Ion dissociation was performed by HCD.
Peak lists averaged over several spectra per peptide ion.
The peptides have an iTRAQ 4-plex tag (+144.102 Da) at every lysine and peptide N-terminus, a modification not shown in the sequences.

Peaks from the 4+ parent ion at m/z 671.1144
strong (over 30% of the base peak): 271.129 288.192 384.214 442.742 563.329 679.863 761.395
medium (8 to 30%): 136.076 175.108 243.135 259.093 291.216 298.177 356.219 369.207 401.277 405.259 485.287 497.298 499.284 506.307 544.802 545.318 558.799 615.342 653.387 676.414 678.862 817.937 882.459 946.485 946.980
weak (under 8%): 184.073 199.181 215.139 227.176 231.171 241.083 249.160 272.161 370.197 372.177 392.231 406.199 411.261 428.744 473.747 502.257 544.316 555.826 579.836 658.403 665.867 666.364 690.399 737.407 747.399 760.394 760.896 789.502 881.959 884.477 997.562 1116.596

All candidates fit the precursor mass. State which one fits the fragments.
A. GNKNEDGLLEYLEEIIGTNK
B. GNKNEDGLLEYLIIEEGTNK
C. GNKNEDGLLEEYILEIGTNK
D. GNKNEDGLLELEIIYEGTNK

Answer: A
b and y ions matched to peaks: 17 for A, 13 for B, 13 for C and 11 for D.

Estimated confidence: 99%
Ions assigned: [(679.863, "b(10)^2+"), (563.329, "y(4)"), (761.395, "b(11)^2+"), (558.799, "b(8)^2+"), (136.076, "immonium Y"), (615.342, "b(9)^2+"), (882.459, "b(13)^2+"), (676.414, "y(5)"), (356.219, "internal-LLE"), (946.980, "b(14)^2+"), (817.937, "b(12)^2+"), (291.216, "y(1)"), (506.307, "y(3)"), (545.318, "y(4)-H2O"), (405.259, "y(2)"), (243.135, "internal-LE"), (946.485, "b(6)"), (259.093, "internal-EE"), (473.747, "b(6)^2+"), (502.257, "b(7)^2+"), (227.176, "internal-LL"), (199.181, "internal-LL-CO"), (658.403, "y(5)-H2O"), (272.161, "internal-IGT"), (372.177, "internal-LEE"), (215.139, "internal-LE-CO"), (1116.596, "b(8)"), (406.199, "internal-LEY"), (241.083, "internal-EE-H2O"), (789.502, "y(6)")]